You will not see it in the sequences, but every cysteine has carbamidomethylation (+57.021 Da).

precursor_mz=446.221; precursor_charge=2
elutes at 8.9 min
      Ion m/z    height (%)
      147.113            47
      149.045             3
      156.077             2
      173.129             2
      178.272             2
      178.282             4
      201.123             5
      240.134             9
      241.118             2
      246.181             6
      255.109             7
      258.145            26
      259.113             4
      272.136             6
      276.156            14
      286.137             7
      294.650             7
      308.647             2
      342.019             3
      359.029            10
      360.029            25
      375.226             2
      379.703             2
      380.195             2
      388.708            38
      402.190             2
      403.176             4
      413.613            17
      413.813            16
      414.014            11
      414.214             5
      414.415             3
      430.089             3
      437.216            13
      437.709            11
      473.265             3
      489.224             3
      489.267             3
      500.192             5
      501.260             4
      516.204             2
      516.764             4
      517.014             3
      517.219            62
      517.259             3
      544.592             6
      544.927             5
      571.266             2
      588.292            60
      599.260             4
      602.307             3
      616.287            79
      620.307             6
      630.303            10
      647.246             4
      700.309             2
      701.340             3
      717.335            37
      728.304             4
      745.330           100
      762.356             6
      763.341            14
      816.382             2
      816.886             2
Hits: {"DRMNVEK": "very high, 99%"}
Chemical formula: C35H62N12O13S
Protein match: Breast cancer type 1 susceptibility protein (BRCA1, P38398)
Residues: 295-301
Peaks accounted for: 147.113 is y1 | 255.109 is b2-NH3 | 258.145 is y2-H2O | 259.113 is b4^2+ | 272.136 is b2 | 276.156 is y2 | 308.647 is b5^2+ | 375.226 is y3 | 379.703 is y6-H2O^2+ | 380.195 is y6-NH3^2+ | 388.708 is y6^2+ | 402.190 is int RMN | 403.176 is b3 | 437.216 is parent-H2O^2+ | 437.709 is parent-NH3^2+ | 489.224 is a4 | 489.267 is y4 | 500.192 is b4-NH3 | 501.260 is int RMNV | 517.219 is b4 | 588.292 is a5 | 599.260 is b5-NH3 | 616.287 is b5 | 620.307 is y5 | 717.335 is a6 | 728.304 is b6-NH3 | 745.330 is b6

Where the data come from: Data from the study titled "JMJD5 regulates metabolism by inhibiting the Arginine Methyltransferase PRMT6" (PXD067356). Species listed for the study: Homo sapiens and Mus musculus. Experimental condition: genotype: JMJD5 wild type. Proteolysis was carried out with trypsin. Precursors were fragmented using HCD; instrument: Orbitrap Fusion Lumos.